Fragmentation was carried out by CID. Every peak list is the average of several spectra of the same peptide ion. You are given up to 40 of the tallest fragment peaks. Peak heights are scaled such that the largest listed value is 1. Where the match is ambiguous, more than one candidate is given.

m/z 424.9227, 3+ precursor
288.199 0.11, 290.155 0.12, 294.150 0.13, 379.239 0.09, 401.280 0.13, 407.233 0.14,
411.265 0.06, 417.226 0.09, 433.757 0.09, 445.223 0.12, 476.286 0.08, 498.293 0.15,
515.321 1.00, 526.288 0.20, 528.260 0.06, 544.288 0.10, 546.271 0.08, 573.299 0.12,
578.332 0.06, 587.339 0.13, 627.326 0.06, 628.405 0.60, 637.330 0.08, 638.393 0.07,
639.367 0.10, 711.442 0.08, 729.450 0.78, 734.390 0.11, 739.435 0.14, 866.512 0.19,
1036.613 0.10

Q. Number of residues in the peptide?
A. The peptide is 11 residues long.

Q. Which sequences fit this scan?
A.
* VHGIHTINIIR	99%

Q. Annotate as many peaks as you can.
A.
y4 515.321
y6 729.450
y5 628.405
b5-H2O 526.288
y7 866.512
y4-NH3 498.293
b4 407.233
b3 294.150
y3 401.280
y10++ 587.339
internal HGIH 445.223
y2 288.199
b5 544.288
y9 1036.613
a4 379.239
y7++ 433.757
y6-H2O 711.442
b6-H2O 627.326
y10-H2O++ 578.332

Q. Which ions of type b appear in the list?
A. b3, b4 and b5.

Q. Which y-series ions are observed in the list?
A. y2, y3, y4, y5, y6, y7, y9 and y10.

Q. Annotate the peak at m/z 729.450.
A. The peak at m/z 729.450 belongs to y6, i.e. the last 6 residues (TINIIR), charge 1+.

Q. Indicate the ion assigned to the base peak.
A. Ion y4 is the peak at m/z 515.321: the last 4 residues (NIIR), charge 1+.